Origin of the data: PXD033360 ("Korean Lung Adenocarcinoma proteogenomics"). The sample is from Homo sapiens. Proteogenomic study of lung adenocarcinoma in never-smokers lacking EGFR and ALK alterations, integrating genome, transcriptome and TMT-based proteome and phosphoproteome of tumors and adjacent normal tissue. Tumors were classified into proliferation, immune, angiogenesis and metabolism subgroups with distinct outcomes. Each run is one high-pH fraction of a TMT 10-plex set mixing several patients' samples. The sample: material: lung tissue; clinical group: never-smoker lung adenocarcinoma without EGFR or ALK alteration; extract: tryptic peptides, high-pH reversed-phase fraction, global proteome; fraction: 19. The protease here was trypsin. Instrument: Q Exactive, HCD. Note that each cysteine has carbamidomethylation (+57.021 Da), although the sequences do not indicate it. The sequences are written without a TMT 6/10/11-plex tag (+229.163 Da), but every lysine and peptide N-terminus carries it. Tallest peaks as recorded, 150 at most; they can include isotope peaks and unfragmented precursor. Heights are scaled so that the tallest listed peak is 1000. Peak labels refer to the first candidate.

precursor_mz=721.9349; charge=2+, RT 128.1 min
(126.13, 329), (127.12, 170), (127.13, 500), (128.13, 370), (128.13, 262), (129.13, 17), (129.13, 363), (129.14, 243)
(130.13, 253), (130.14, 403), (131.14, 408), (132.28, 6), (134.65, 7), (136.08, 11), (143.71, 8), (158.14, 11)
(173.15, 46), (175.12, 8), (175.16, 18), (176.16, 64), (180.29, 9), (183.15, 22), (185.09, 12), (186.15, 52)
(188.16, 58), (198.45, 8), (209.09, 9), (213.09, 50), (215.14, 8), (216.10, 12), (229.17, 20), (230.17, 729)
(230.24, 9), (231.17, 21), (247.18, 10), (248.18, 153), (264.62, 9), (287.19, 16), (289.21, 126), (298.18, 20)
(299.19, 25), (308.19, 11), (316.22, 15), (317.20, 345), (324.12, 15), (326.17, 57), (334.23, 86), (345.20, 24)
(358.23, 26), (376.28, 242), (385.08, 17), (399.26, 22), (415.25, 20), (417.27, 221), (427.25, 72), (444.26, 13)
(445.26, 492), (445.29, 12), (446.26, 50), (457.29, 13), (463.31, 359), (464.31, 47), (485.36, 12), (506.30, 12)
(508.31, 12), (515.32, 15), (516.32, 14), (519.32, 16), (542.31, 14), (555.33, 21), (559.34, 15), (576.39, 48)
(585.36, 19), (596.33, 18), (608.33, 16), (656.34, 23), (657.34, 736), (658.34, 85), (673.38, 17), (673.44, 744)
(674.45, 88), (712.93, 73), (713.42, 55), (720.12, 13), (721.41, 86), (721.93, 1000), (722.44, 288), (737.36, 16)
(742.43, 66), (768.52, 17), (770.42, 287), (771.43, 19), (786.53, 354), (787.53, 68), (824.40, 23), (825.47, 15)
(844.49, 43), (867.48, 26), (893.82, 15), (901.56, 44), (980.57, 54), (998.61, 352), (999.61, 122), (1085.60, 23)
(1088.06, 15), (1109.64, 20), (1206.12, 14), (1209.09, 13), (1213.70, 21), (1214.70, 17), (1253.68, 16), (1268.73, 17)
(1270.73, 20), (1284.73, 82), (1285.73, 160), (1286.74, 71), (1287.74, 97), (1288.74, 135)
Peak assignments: 376.28 [y1+ +K], 463.31 [y2+ +S], 576.39 [y3+ +I], 673.44 [y4+ +P], 786.53 [y5+ +L], 901.56 [y6+ +D], 998.61 [y7+ +P], 317.20 [b1+ +S], 445.26 [b2+ +Q], 542.31 [b3+ +P], 657.34 [b4+ +D], 770.42 [b5+ +L], 867.48 [b6+ +P], 980.57 [b7+ +I], 445.29 [y2-H2O+], 768.52 [y5-H2O+], 1109.64 [y8-NH3+], 427.25 [b2-H2O+], 289.21 [a1+], 417.27 [a2+], 742.43 [a5+], 712.93 [p-H2O++], 713.42 [p-NH3++], 721.93 [p++], 185.09 [PD-CO internal], 213.09 [PD internal], 298.18 [PIS internal], 326.17 [PDL internal], 230.17 [cleaved tag], 126.13 [reporter ion], 127.12 [reporter ion], 127.13 [reporter ion], 128.13 [reporter ion], 128.13 [reporter ion], 129.13 [reporter ion], 129.13 [reporter ion], 129.14 [reporter ion], 130.13 [reporter ion], 130.14 [reporter ion], 131.14 [reporter ion], 231.17 [cleaved tag 13C], 446.26 [b2+ 13C], 464.31 [y2+ 13C], 658.34 [b4+ 13C], 674.45 [y4+ 13C], 722.44 [p++ 13C], 771.43 [b5+ 13C], 787.53 [y5+ 13C], 999.61 [y7+ 13C]
Top candidate: SQPDLPISK (very high)
Mods: only the fixed ones
Monoisotopic mass: 1441.8546 Da
Explained intensity: 84%
Protein match: Lymphocyte-specific protein 1 (LSP1, P33241)
Protein positions: 218-226
Neutral mass: 1441.855 Da
Stretches of unproven order: none